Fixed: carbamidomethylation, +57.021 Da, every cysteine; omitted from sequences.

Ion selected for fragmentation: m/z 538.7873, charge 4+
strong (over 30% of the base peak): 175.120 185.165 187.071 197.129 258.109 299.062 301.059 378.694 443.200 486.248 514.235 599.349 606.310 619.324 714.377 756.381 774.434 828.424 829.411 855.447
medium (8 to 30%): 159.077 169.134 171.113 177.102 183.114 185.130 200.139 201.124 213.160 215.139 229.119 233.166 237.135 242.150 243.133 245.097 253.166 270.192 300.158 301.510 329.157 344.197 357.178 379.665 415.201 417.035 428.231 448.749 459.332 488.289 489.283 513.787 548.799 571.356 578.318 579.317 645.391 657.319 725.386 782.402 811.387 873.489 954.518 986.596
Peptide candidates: {"LRESIDNIDAAVVHMLAER": 0.99}
Chemical formula: C91H154N28O30S; Share of listed intensity explained: 45%; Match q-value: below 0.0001; Protein: Chorismate mutase (OGH68_08725, A0ABY6I6F8); Taxon: Streptomyces peucetius
Assignments: y1 (175.120), y4 (488.289), y5 (619.324), y6 (756.381), y6++ (378.694), y7 (855.447), y7++ (428.231), y8 (954.518), y10++ (548.799), y11++ (606.310), b2 (270.192), b5 (599.349), b6 (714.377), b7 (828.424), b2-NH3 (253.166), b7-NH3 (811.387), a5 (571.356), internal AAV (242.150), internal DAA (258.109), internal IDA (300.158), internal DAAV (357.178)

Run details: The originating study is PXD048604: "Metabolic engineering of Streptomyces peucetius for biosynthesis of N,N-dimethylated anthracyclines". Material from Streptomyces peucetius subsp. caesius was analysed. Digest: trypsin. Run on Q Exactive HF, fragmented with HCD.